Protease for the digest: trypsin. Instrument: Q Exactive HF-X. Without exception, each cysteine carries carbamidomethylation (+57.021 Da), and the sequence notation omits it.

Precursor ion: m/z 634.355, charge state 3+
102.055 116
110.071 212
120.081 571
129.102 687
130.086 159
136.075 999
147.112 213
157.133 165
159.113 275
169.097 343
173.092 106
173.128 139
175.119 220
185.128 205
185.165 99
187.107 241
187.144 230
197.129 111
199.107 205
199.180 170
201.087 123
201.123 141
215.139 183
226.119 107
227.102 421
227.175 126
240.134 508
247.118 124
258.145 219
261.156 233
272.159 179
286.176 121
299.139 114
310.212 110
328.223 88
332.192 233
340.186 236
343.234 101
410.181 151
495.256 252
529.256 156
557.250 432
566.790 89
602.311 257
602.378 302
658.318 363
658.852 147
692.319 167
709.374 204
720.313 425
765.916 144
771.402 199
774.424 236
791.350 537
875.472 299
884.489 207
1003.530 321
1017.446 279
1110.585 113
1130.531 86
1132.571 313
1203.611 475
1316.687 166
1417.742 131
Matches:
1. VSALLTLAEQTGDWKLR - 99%
Modified residues: none | Elemental formula: C85H141N23O26 | Theoretical neutral mass: 1900.0418 Da | Observed mass: 1900.043 Da
Assigned peaks:
102.055 116 imm(E)
110.071 212 unassigned
120.081 571 unassigned
129.102 687 unassigned
130.086 159 unassigned
136.075 999 unassigned
147.112 213 unassigned
157.133 165 unassigned
159.113 275 a2
169.097 343 b2-H2O
173.092 106 unassigned
173.128 139 unassigned
175.119 220 y1
185.128 205 unassigned
185.165 99 unassigned
187.107 241 b2
187.144 230 unassigned
197.129 111 unassigned
199.107 205 unassigned
199.180 170 unassigned
201.087 123 unassigned
201.123 141 unassigned
215.139 183 unassigned
226.119 107 unassigned
227.102 421 unassigned
227.175 126 unassigned
240.134 508 b3-H2O
247.118 124 unassigned
258.145 219 b3
261.156 233 unassigned
272.159 179 internal-SAL
286.176 121 internal-TLA
299.139 114 unassigned
310.212 110 internal-LLT-H2O
328.223 88 internal-LLT
332.192 233 unassigned
340.186 236 unassigned
343.234 101 unassigned
410.181 151 unassigned
495.256 252 unassigned
529.256 156 unassigned
557.250 432 unassigned
566.790 89 y9++
602.311 257 y10++
602.378 302 y4
658.318 363 unassigned
658.852 147 y11++
692.319 167 unassigned
709.374 204 y12++
720.313 425 unassigned
765.916 144 y13++
771.402 199 unassigned
774.424 236 y6
791.350 537 unassigned
875.472 299 y7
884.489 207 unassigned
1003.530 321 y8
1017.446 279 unassigned
1110.585 113 unassigned
1130.531 86 unassigned
1132.571 313 y9
1203.611 475 y10
1316.687 166 y11
1417.742 131 y12